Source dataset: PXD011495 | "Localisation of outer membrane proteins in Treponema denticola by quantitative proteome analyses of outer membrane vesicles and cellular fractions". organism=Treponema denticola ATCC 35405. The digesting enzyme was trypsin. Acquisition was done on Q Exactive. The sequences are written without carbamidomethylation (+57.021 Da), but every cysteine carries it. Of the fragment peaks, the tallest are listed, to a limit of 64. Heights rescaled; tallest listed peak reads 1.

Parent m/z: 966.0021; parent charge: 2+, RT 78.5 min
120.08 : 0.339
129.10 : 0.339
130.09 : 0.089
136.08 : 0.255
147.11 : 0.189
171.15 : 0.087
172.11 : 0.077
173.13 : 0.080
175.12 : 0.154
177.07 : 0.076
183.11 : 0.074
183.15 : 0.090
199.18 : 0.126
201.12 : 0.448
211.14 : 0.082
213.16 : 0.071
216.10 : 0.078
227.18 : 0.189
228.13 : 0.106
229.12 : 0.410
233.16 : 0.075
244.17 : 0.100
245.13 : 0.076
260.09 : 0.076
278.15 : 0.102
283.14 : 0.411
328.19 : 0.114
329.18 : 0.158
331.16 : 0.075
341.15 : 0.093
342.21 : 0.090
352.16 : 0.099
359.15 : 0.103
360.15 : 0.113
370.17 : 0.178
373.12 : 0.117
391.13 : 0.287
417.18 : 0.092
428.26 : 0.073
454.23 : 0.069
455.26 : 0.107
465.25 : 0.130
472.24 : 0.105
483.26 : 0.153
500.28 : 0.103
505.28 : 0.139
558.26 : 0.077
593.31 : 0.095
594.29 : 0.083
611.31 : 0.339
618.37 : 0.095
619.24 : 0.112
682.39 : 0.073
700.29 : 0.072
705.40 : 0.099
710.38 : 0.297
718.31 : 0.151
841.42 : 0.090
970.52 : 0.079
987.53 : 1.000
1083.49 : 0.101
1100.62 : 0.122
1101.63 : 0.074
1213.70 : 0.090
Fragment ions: y1-H2O 129.10; y1-NH3 130.09; y1 147.11; a2 201.12; b2 229.12; internal GSD 260.09; y2 278.15; internal PGQ 283.14; internal DVL 328.19; internal QSL 329.18; internal GSDV 359.15; internal PGQS 370.17; internal MGSD 391.13; b4 417.18; internal PGQSL 483.26; y4 505.28; internal PGQSLQ 611.31; y5 618.37; b6 619.24; y6 705.40; b7 718.31; y9 987.53; y10 1100.62; y11 1213.70
ID: DLMGSDVLIPGQSLQVMK
Reliability: 99%
Mods: none
Calculated monoisotopic mass: 1929.9904 Da
Precursor error: -0.4 ppm
Backbone bonds with an ion: 11 of 17
Taxon: Treponema denticola
Residues whose order the peaks leave open: D1-L2, M3-G4, S5-D6, P10-Q12, Q15-V16